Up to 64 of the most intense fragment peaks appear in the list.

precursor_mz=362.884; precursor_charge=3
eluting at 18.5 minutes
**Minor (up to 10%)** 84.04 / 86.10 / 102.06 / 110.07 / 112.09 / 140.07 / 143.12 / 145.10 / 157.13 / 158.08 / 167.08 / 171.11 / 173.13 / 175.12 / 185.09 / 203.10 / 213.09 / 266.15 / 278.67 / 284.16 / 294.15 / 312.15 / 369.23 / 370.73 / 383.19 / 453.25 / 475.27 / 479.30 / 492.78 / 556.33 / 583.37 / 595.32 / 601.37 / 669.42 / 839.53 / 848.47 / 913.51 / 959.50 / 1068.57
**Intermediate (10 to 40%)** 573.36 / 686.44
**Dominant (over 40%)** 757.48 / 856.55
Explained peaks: 175.12 = y1 +R, 573.36 = y5, 686.44 = y6 +I, 757.48 = y7 +A, 856.55 = y8 +V, 479.30 = y9²⁺ +T, 556.33 = y5-NH3, 278.67 = y5-NH3²⁺, 669.42 = y6-NH3, 370.73 = y7-NH3²⁺, 839.53 = y8-NH3, 213.09 = b2-H2O, 312.15 = b3-H2O, 383.19 = b4-H2O, 102.06 = a1, 203.10 = a2, 143.12 = internal VA-CO, 171.11 = internal VA, 84.04 = immonium E-H2O, 86.10 = immonium L/I, 112.09 = immonium R-NH3
Call: ETVAIGGKRR - high
Modified residues: none
Theoretical neutral mass: 1085.6305 Da
Bonds covered: 6 of 9
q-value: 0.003
Protein: TATA box-binding protein-associated factor RNA polymerase I subunit A (TAF1A, Q15573)
Protein's organism: Homo sapiens
Precursor neutral mass: 1085.630 Da
Order not fixed by the main ion series: G6-R9

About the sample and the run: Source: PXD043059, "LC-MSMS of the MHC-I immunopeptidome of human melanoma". The biological source of the sample is Homo sapiens. Sample preparation did not include digestion with a protease. Note that the instrument was orbitrap.